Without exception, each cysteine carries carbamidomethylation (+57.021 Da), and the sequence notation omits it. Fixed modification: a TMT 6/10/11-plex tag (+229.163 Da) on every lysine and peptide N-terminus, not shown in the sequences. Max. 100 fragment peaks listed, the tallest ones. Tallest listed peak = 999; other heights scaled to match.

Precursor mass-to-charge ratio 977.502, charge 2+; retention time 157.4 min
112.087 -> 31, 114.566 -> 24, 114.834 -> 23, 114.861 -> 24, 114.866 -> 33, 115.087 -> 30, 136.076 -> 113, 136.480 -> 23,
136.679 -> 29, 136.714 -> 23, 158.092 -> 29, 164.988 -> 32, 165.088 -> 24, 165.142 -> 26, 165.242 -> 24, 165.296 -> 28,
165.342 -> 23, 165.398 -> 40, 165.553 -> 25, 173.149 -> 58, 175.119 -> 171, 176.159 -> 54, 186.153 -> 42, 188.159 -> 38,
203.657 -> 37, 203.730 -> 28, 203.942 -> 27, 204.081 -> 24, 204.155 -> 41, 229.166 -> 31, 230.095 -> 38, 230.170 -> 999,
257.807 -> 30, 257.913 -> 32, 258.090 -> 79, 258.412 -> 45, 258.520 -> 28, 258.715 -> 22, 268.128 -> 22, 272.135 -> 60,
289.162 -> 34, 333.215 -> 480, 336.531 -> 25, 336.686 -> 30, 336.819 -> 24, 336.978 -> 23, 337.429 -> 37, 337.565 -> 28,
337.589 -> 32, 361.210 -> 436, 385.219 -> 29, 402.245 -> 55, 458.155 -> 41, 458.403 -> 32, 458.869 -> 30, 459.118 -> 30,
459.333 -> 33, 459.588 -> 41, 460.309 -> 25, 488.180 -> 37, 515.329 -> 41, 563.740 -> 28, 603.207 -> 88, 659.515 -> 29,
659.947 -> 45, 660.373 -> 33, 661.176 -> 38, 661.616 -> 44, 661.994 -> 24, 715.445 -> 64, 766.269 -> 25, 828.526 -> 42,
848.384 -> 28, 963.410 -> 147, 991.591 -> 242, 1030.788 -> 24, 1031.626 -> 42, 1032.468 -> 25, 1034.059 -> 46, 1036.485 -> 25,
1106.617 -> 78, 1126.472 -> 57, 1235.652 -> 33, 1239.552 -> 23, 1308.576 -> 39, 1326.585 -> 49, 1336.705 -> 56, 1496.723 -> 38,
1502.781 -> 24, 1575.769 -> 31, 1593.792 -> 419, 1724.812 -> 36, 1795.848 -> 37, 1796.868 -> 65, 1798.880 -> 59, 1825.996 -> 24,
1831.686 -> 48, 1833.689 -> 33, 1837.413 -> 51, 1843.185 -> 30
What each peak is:
230.170 intact tag
333.215 a1
361.210 b1
1593.792 y13
991.591 y8
175.119 y1
963.410 b6
136.076 immonium Y
603.207 PCTED internal
258.090 PC internal
1106.617 y9
715.445 y6
272.135 y2-17
1126.472 b7
1336.705 y11
402.245 y3
1326.585 b9
828.526 y7
515.329 y4
1308.576 b9-18
230.095 PC-28 internal
488.180 PCTE internal
289.162 y2
1235.652 y10
112.087 immonium R-17
1575.769 y13-18
385.219 y3-17
158.092 y1-17
848.384 b5
766.269 PCTEDY internal
1239.552 b8
First choice: MPCTEDYLSLILNR
Estimated probability: 0.99
Modified residues: only the fixed ones; Elemental formula: C82[13C]4H141N20[15N]O26S2; Theoretical neutral mass: 1952.9903 Da; Share of listed intensity explained: 64%; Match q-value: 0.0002; Measured neutral mass: 1952.989 Da

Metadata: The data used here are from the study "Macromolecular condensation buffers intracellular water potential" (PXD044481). The sample is from Mus musculus. The sample: material: primary lung fibroblasts; tmt channels: control, hypoosmotic, hyperosmotic, low temperature, high temperature (duplicates) mixed in one run. The sample was digested using trypsin. Data were collected with HCD fragmentation on Q Exactive.